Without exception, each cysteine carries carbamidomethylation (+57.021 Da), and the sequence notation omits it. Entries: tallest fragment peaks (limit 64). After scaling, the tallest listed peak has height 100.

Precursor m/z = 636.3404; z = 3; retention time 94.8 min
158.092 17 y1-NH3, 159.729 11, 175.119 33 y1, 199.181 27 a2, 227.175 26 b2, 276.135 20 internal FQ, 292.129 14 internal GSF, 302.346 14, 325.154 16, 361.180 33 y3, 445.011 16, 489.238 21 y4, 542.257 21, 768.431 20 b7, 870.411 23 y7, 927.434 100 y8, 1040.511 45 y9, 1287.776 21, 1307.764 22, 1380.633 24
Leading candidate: LLEQVNAVLGSFFQGER (prob. 0.99)
Modified residues: none
Elemental formula: C86H135N23O26
Theoretical neutral mass: 1905.9949 Da
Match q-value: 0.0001
Precursor neutral mass: 1905.999 Da

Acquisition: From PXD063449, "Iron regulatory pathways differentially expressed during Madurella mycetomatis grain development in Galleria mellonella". Organism: Madurella mycetomatis. Sample conditions: strain: MM55; material: mycelia; treatment: iron limitation; time: 7 days; medium: iron-deplete yeast nitrogen base with glucose and glutamine, pH 6.5; extract: SDS lysate, FASP tryptic digest. Proteolysis: trypsin. Note that the data were acquired on Q Exactive with HCD fragmentation.